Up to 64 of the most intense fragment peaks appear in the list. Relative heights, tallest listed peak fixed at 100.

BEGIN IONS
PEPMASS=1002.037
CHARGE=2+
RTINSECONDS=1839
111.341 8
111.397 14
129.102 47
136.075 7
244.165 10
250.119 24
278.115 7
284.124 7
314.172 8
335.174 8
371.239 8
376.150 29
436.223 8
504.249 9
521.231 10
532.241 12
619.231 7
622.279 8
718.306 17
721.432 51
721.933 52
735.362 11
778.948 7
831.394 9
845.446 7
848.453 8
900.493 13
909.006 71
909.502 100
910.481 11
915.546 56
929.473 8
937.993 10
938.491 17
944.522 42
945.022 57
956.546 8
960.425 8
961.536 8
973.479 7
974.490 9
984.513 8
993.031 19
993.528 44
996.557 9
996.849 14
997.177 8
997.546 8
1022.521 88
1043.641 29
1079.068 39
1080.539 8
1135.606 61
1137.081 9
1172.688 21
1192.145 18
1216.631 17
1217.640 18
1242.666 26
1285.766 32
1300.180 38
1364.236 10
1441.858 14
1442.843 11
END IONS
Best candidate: DAPYDGVLEKPLRITGMK
Confidence in the match: 99%
PTMs: none | Elemental formula: C89H147N23O27S | Protein: beta-galactosidase (Amuc_0824, B2UQC2) | Location: 334-351 | Measured neutral mass: 2002.059 Da | Order not fixed by the main ion series: P11-I14, G16-K18
Peak labels:
909.502	y16²⁺ isotope
909.006	y16²⁺
945.022	y17²⁺ isotope
915.546	y8
721.933	y13²⁺ isotope
721.432	y13²⁺
129.102	y1-H2O
993.528	precursor-NH3²⁺
944.522	y17²⁺
1285.766	y11
376.150	int. PYD
1043.641	y9
1172.688	y10
993.031	precursor-H2O²⁺
718.306	b7
1441.858	y13
900.493	y16-NH3²⁺
532.241	int. PYDGV
831.394	b8
371.239	int. RIT
335.174	y3
960.425	b9
436.223	y4
284.124	b3
136.075	imm Y
619.231	b6
778.948	y14²⁺

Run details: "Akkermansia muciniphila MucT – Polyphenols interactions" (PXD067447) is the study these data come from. Species: Akkermansia muciniphila ATCC BAA-835. Conditions of this sample: strain: MucT (ATCC BAA-835); material: cells; medium: basal medium; treatment: vehicle control; time: 12 h. The proteins underwent trypsin digestion. Spectra from Orbitrap Exploris 480, fragmentation method HCD.